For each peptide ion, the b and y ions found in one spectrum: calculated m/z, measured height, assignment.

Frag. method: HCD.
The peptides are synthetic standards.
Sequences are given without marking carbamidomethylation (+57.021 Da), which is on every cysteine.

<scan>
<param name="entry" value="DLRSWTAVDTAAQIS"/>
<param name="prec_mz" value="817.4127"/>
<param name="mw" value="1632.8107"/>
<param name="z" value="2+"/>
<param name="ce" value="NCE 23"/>
<mz>106.050 219.134 347.193 573.283 608.801 644.320 705.341 708.349 759.378 764.891 830.416 929.484 1044.511 1145.559 1216.596 1287.633 1415.691</mz>
<intensity>5 20 21 25 44 77 10 100 12 90 12 48 18 12 20 35 26</intensity>
<annotation>"y1" "y2" "y3" "b10(2+)" "b11(2+)" "b12(2+)" "y7" "b13(2+)" "b6" "b14(2+)" "b7" "b8" "b9" "b10" "b11" "b12" "b13"</annotation>
</scan>

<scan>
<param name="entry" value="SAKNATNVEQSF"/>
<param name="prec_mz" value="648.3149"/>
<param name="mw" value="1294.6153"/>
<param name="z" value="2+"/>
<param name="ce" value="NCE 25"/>
<mz>159.076 166.086 253.118 287.171 344.175 381.177 393.709 401.214 458.230 472.251 510.219 522.259 565.775 569.280 573.299 604.799 609.288 687.342 723.331 786.410 824.378 895.416 915.453 1009.458 1043.512 1130.544 1137.553</mz>
<intensity>5 40 100 5 3 30 13 6 23 22 17 23 44 2 22 1 7 29 6 62 7 1 57 7 51 10 5</intensity>
<annotation>"b2" "y1" "y2" "b3" "b7(2+)" "y3" "b8(2+)" "b4" "b9(2+)" "b5" "y4" "b10(2+)" "b11(2+)" "y10(2+)" "b6" "y11(2+)" "y5" "b7" "y6" "b8" "y7" "y8" "b9" "y9" "b10" "b11" "y10"</annotation>
</scan>

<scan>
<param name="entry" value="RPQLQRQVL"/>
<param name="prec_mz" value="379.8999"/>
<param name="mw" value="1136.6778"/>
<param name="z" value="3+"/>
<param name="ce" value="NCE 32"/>
<mz>132.102 191.614 231.170 254.161 382.220 390.235 454.265 495.304 503.799 515.330 623.362 643.389 756.473 779.464 907.522</mz>
<intensity>26 9 3 70 49 100 62 11 7 12 10 17 4 3 1</intensity>
<annotation>"y1" "b3(2+)" "y2" "b2" "b3" "b6(2+)" "b7(2+)" "b4" "b8(2+)" "y4" "b5" "y5" "y6" "b6" "b7"</annotation>
</scan>

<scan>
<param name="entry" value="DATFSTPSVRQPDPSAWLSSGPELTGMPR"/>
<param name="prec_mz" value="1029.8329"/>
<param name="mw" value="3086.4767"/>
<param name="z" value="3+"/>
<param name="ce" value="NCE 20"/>
<mz>175.119 187.071 272.172 288.119 435.187 450.734 460.234 522.219 561.281 622.819 623.267 674.365 701.833 715.858 750.360 751.377 803.408 829.394 843.419 900.461 922.434 949.459 957.482 978.976 1013.489 1044.514 1062.521 1066.008 1091.539 1094.519 1131.546 1190.580 1233.116 1244.630 1264.109 1283.640 1314.632 1327.156 1400.690 1402.660 1430.710 1501.747 1657.782 1685.832</mz>
<intensity>4 4 22 15 6 14 11 8 10 5 16 4 4 12 4 5 9 15 21 44 36 16 53 37 12 42 5 4 17 10 74 15 100 27 5 34 5 33 10 19 10 6 8 7</intensity>
<annotation>"y1" "b2" "y2" "b3" "b4" "y8(2+)" "y4" "b5" "y5" "y12(2+)" "b6" "y6" "b13(2+)" "y13(2+)" "b14(2+)" "y14(2+)" "y7" "b16(2+)" "y16(2+)" "y8" "b17(2+)" "y18(2+)" "y9" "b18(2+)" "y19(2+)" "y10" "b10" "b20(2+)" "y20(2+)" "b21(2+)" "y11" "b11" "y23(2+)" "y12" "b24(2+)" "y24(2+)" "b25(2+)" "y25(2+)" "y26(2+)" "b13" "y13" "y14" "b16" "y16"</annotation>
</scan>

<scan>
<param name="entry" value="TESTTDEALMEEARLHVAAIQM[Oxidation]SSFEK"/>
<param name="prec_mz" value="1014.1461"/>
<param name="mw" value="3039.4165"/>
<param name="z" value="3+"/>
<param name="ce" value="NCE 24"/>
<mz>147.113 231.098 318.130 682.337 907.915 957.449 981.491 985.466 1028.486 1047.011 1056.503 1103.553 1127.540 1139.072 1203.593 1226.609 1261.107 1311.630 1362.154 1405.670 1447.663</mz>
<intensity>28 82 31 27 35 77 82 24 17 37 34 51 45 36 44 28 45 58 30 100 38</intensity>
<annotation>"y1" "b2" "b3" "y12(2+)" "b16(2+)" "b17(2+)" "y17(2+)" "y8" "b19(2+)" "y18(2+)" "y9" "y19(2+)" "y10" "y20(2+)" "y21(2+)" "y11" "y22(2+)" "y23(2+)" "y24(2+)" "y25(2+)" "b26(2+)"</annotation>
</scan>

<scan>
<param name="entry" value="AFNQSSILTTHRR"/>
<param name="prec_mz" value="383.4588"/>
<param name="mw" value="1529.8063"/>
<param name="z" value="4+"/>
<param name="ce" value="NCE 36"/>
<mz>175.119 219.113 285.167 333.156 335.691 392.233 448.775 492.291 535.807 569.327 670.374</mz>
<intensity>100 21 17 8 31 92 26 19 8 11 11</intensity>
<annotation>"y1" "b2" "y4(2+)" "b3" "y5(2+)" "y6(2+)" "y7(2+)" "y8(2+)" "y9(2+)" "y4" "y5"</annotation>
</scan>